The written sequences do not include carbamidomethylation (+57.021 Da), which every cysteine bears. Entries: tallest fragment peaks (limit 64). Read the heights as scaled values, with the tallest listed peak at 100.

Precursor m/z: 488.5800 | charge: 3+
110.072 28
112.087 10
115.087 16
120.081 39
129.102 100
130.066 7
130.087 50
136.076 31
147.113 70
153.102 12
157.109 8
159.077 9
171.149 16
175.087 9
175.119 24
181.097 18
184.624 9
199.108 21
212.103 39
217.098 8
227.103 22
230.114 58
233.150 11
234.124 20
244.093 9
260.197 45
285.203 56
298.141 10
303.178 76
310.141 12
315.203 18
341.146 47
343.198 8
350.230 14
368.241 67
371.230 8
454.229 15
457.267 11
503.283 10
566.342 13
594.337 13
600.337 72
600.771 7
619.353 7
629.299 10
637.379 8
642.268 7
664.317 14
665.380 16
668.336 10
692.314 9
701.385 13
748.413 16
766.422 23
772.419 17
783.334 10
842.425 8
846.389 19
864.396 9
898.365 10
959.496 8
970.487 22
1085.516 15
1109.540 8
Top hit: RKT[Phospho]PEATPNELK
Probability correct: 0.99
Modified residues: phosphorylation on T3
Theoretical neutral mass: 1462.7181 Da
Mass error: +0.0 ppm
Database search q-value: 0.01
Ions assigned: y1-H2O = 129.102, y5 = 600.337, y1 = 147.113, b3-H3PO4 = 368.241, b2 = 285.203, y1-NH3 = 130.087, internal-PNE = 341.146, y2 = 260.197, b7-H3PO4 = 766.422, b7-H2O = 846.389, y7 = 772.419, b6-H3PO4 = 665.380, internal-PNEL = 454.229, a5 = 664.317, y6 = 701.385, b5-H3PO4 = 594.337, b4-H3PO4²⁺ = 233.150, internal-PEA = 298.141, y4 = 503.283, R-NH3 immonium = 112.087, b7 = 864.396, b5 = 692.314, b3-H3PO4²⁺ = 184.624, y3-H2O = 371.230

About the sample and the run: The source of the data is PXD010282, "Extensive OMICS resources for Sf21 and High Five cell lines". Organisms in this study: Spodoptera frugiperda and Trichoplusia ni. The peptides result from digestion with trypsin. The peak lists were processed by MaxQuant, which moves fragments of known charge to their 1+ m/z.